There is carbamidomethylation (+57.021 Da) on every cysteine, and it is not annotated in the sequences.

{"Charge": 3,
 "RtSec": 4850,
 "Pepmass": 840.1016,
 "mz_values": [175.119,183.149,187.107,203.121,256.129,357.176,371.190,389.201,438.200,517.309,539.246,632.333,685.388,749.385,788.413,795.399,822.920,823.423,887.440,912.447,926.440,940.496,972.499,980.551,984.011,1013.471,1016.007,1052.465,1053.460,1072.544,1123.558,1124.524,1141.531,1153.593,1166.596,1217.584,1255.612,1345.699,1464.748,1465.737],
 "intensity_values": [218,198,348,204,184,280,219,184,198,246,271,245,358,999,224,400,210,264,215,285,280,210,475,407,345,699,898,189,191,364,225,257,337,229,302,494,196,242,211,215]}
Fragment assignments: [(438.200, "y4"), (539.246, "y5 +T"), (749.385, "y7 +PL"), (912.447, "y8 +Y"), (1217.584, "y11 +GTF"), (1345.699, "y12 +K"), (822.920, "y15++ +GEL"), (887.440, "y16++ +E"), (972.499, "y18++ +GL"), (1016.007, "y19++ +S"), (1072.544, "y20++ +L"), (1166.596, "y22++ +ST"), (187.107, "b2 +VS"), (632.333, "b7"), (685.388, "y7-CH4SO"), (1153.593, "y11-CH4SO"), (940.496, "y18-CH4SO++"), (984.011, "y19-CH4SO++"), (256.129, "b3-H2O"), (357.176, "b4-H2O"), (795.399, "b16-NH3++"), (389.201, "internal SSTL"), (823.423, "y15++ 13C")]
Top hit: VSSTLSGLEGELKGTFYPLTGM(+15.99)SK (confidence 0.90)
Chemical formula: C111H180N26O38S | Calculated monoisotopic mass: 2517.2673 Da | Error: +6.2 ppm | Matched intensity: 64% | Bonds covered: 13 of 23 | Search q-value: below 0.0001 | Stretches of unproven order: V1-S2, S3-T4, G10-L12, G14-F16, P18-L19, G21-K24

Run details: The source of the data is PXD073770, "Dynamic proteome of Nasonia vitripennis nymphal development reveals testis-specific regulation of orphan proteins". Biological source: Nasonia vitripennis. Protease: trypsin. The instrument used was Q Exactive HF.